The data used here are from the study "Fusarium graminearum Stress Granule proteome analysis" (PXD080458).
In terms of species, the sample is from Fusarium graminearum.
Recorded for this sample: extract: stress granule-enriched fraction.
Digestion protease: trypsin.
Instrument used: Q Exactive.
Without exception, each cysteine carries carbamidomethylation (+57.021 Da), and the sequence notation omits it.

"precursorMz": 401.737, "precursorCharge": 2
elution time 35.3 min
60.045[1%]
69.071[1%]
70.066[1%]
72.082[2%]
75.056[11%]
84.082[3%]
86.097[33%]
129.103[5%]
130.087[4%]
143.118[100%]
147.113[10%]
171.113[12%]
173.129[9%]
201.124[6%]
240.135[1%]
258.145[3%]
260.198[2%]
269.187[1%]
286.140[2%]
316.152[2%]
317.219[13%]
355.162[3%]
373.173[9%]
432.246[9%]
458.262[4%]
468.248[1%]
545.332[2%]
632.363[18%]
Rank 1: GISIDGIK
Certainty: very strong, 99%
Modifications: none
Elemental formula: C35H63N9O12
Monoisotopic mass: 801.4596 Da
From protein: Acetyltransferase component of pyruvate dehydrogenase complex (FUG_LOCUS416559, A0A2H3GBH7)
Protein positions: 190-197
Taxon: Gibberella zeae
Observed mass: 801.459 Da
Order taken from the database: G1-I2
Assigned peaks:
S immonium: 60.05
K-NH3 immonium: 84.08
L/I immonium: 86.10
y_1-H2O+: 129.10
y_1-NH3+: 130.09
a_2+: 143.12
y_1+: 147.11
b_2+: 171.11
int IS-CO: 173.13
int IS: 201.12
b_3-H2O+: 240.14
b_3+: 258.15
y_2+: 260.20
int IDG: 286.14
int SID: 316.15
y_3+: 317.22
int SIDG: 373.17
y_4+: 432.25
b_5-H2O+: 468.25
y_5+: 545.33
y_6+: 632.36